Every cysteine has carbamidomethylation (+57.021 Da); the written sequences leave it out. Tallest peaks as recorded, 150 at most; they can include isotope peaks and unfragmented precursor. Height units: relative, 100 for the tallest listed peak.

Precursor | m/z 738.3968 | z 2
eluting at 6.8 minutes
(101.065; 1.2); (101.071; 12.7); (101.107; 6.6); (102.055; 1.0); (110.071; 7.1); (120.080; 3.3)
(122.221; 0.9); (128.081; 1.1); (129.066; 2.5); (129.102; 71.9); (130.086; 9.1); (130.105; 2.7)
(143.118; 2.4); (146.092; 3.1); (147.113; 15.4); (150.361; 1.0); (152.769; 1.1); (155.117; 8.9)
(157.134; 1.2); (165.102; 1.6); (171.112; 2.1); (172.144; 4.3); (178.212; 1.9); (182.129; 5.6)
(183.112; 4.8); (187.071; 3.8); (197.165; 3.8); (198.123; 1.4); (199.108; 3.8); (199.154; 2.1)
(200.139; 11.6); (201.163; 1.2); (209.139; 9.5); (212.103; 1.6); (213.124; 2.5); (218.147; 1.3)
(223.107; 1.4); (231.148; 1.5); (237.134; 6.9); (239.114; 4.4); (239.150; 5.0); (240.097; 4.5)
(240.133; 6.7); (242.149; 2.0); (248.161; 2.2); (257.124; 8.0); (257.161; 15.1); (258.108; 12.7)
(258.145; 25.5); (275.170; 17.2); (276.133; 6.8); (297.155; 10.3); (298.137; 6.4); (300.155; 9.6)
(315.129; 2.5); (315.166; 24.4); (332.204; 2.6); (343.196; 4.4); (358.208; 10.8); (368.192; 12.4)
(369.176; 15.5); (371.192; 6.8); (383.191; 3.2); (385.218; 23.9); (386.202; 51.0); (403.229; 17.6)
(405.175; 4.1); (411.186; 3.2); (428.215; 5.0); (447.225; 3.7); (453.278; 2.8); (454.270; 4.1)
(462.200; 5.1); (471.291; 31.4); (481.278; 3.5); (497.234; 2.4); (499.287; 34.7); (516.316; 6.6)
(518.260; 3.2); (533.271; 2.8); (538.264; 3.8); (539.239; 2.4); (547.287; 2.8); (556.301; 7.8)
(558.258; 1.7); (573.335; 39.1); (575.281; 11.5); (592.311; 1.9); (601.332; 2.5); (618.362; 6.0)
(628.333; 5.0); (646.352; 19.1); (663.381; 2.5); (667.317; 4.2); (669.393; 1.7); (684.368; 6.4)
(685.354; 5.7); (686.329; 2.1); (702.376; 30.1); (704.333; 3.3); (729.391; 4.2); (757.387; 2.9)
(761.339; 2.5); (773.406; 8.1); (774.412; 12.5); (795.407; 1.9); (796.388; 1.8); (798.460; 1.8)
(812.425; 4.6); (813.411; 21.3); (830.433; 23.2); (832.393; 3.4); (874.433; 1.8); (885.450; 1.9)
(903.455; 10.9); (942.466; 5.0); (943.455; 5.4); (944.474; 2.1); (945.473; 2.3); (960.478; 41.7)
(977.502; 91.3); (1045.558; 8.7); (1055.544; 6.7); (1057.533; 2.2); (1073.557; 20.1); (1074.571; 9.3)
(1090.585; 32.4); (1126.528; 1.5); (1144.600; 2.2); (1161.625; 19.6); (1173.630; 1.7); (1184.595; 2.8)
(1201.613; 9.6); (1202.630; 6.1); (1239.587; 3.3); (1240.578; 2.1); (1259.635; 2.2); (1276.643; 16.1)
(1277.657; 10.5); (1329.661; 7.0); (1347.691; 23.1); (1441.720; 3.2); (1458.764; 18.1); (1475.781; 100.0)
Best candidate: KADAIFQEGIQQK (confidence 99%)
Mods: none
Backbone bonds with an ion: 12 of 12
Measured neutral mass: 1474.779 Da
Stretches of unproven order: none
Peak labels: [(147.11, "y1"), (275.17, "y2"), (403.23, "y3"), (516.32, "y4"), (573.34, "y5"), (702.38, "y6"), (830.43, "y7"), (977.50, "y8"), (1090.59, "y9"), (1161.63, "y10"), (1276.64, "y11"), (1347.69, "y12"), (200.14, "b2"), (315.17, "b3"), (386.20, "b4"), (499.29, "b5"), (646.35, "b6"), (774.41, "b7"), (903.46, "b8"), (960.48, "b9"), (1073.56, "b10"), (1201.61, "b11"), (129.10, "y1-H2O"), (130.09, "y1-NH3"), (257.16, "y2-H2O"), (258.15, "y2-NH3"), (385.22, "y3-H2O"), (684.37, "y6-H2O"), (685.35, "y6-NH3"), (812.43, "y7-H2O"), (813.41, "y7-NH3"), (1144.60, "y10-NH3"), (182.13, "b2-H2O"), (183.11, "b2-NH3"), (297.16, "b3-H2O"), (298.14, "b3-NH3"), (368.19, "b4-H2O"), (369.18, "b4-NH3"), (481.28, "b5-H2O"), (757.39, "b7-NH3"), (885.45, "b8-H2O"), (942.47, "b9-H2O"), (943.46, "b9-NH3"), (1055.54, "b10-H2O"), (1184.60, "b11-NH3"), (592.31, "b11-H2O++"), (101.11, "a1"), (172.14, "a2"), (358.21, "a4"), (471.29, "a5"), (618.36, "a6"), (1045.56, "a10"), (1173.63, "a11"), (729.39, "p-H2O++"), (1475.78, "p"), (143.12, "GI-CO internal"), (171.11, "GI internal"), (187.07, "AD internal"), (240.10, "QE-H2O internal"), (242.15, "IQ internal"), (257.12, "QQ internal"), (258.11, "QE internal"), (276.13, "FQ internal"), (300.16, "DAI internal"), (315.13, "QEG internal"), (371.19, "ADAI internal"), (405.18, "FQE internal"), (428.22, "QEGI internal"), (447.23, "DAIF internal"), (462.20, "FQEG internal"), (518.26, "IFQE internal"), (101.07, "Q immonium"), (102.06, "E immonium"), (120.08, "F immonium"), (130.11, "y1-H2O isotope"), (1277.66, "y11 isotope")]

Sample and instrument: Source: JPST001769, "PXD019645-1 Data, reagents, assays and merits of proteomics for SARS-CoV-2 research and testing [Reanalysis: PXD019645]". Enzymatic digestion was performed using trypsin. The peptides were measured on Orbitrap Fusion Lumos.